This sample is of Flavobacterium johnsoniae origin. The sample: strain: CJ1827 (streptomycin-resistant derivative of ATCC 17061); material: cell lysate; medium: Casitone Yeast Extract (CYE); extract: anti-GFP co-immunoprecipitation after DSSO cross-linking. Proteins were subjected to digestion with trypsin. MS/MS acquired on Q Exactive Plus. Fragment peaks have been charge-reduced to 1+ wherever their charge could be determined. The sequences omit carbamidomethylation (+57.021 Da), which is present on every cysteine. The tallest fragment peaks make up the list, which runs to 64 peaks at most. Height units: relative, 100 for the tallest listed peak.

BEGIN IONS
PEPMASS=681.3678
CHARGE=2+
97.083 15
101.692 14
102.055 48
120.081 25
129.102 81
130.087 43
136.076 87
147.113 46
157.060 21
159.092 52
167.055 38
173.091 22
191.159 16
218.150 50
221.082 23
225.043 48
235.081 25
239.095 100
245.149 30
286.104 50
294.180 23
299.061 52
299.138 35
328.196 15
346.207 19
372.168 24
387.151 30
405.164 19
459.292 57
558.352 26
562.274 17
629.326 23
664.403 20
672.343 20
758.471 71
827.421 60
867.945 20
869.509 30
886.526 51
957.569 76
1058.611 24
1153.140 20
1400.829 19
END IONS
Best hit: SSETAQSLVLQAK, 99%
Molecular formula: C57H100N16O22; Theoretical neutral mass: 1360.7198 Da; Precursor error: +0.9 ppm; Cleavages seen: 9 of 12; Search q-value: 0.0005; Observed mass: 1360.721 Da; Residues the ladder does not order: S1-E3, S7-L8
Peak assignments: [(102.055, "imm(E)"), (129.102, "y1-H2O"), (130.087, "y1-NH3"), (147.113, "y1"), (157.060, "b2-H2O"), (173.091, "int TA"), (218.150, "y2"), (286.104, "b3-H2O"), (328.196, "y3-H2O"), (346.207, "y3"), (387.151, "b4-H2O"), (405.164, "b4"), (459.292, "y4"), (558.352, "y5"), (629.326, "y12-NH3++"), (758.471, "y7"), (869.509, "y8-NH3"), (886.526, "y8"), (957.569, "y9"), (1058.611, "y10")]